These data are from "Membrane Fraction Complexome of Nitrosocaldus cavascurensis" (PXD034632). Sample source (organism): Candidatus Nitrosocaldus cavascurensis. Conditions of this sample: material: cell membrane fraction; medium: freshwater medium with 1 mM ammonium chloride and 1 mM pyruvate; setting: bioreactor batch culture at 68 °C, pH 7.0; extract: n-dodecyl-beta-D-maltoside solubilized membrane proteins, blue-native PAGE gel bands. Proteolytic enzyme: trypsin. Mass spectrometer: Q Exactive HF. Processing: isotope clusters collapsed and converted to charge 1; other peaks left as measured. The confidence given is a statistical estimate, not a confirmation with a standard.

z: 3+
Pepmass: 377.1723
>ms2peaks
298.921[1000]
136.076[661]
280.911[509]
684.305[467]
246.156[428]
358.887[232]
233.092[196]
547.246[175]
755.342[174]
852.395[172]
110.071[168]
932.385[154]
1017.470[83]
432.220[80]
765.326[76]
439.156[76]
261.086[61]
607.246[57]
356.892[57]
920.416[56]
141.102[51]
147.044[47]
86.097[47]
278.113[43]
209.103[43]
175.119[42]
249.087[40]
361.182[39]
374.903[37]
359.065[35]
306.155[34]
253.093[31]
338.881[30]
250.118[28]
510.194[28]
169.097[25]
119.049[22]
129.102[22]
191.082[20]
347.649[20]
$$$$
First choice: YNPAHDADAR
Probability correct: 0.99
Lower-ranked matches: none
Modified residues: none
Formula: C47H68N16O17
Mass error: +0.2 ppm
Backbone bonds with an ion: 8 of 9
Source protein: succinate dehydrogenase (sdhB, A0A2K5APY3)
Position in protein: 12-21
Precursor neutral mass: 1128.495 Da
Residues whose order the peaks leave open: Y1-N2
Ion assignments: immonium H = 110.07; immonium Y = 136.08; internal PA-CO = 141.10; internal PA = 169.10; y1 = 175.12; internal AH = 209.10; y2 = 246.16; a2 = 250.12; internal HD = 253.09; b2-NH3 = 261.09; b2 = 278.11; internal PAH = 306.16; y3 = 361.18; y4 = 432.22; internal HDAD = 439.16; y5 = 547.25; internal PAHDAD = 607.25; y6 = 684.31; y7 = 755.34; y8 = 852.40